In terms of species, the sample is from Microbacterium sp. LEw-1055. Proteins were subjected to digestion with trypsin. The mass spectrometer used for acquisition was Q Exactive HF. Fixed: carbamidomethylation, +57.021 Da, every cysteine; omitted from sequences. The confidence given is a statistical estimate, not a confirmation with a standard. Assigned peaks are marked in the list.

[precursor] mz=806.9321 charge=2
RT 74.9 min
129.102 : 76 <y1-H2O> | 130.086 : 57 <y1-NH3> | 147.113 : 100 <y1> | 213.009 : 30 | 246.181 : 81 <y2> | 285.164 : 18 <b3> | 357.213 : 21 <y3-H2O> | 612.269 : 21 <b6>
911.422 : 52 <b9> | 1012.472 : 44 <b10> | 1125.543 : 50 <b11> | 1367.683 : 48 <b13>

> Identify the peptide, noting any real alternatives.
AGRPDDAIDTLIEVK, almost certain

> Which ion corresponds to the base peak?
What appears at m/z 147.113 is y1, namely the last residue (K), charge 1+.